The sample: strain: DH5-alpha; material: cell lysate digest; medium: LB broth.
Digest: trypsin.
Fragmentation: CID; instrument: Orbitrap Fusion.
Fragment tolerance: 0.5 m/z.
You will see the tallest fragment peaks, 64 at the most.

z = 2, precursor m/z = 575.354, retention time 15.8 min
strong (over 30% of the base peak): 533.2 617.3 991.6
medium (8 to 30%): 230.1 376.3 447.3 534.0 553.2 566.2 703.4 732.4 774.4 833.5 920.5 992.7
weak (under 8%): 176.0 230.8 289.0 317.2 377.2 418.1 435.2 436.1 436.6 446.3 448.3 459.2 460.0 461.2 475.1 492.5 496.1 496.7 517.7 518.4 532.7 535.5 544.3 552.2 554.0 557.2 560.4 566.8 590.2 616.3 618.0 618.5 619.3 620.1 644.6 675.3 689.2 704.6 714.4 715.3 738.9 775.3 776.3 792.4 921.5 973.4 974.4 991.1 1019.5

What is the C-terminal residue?
K, that is, lysine.

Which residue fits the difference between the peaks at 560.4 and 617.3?
Gap 56.9: glycine (G), residue mass 57.0.

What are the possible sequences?
[+229.1629]-STDGIAK[+229.1629]
Chance of being right: 99%
Other contenders: -

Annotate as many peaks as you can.
376.3 → y1
447.3 → y2
560.4 → y3
617.3 → y4
732.4 → y5
833.5 → y6
317.2 → b1
418.1 → b2
533.2 → b3
590.2 → b4
703.4 → b5
774.4 → b6
714.4 → y5-H2O
289.0 → a1
675.3 → a5
566.2 → precursor-H2O^2
377.2 → y1 isotope
448.3 → y2 isotope
704.6 → b5 isotope
715.3 → y5-H2O isotope
775.3 → b6 isotope

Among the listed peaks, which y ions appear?
y1, y2, y3, y4, y5 and y6.

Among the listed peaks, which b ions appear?
b1, b2, b3, b4, b5 and b6.

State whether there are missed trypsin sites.
Count: 0.

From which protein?
1,4-dihydroxy-2-naphthoyl-CoA synthase (menB, P0ABU0), residues 30 to 36.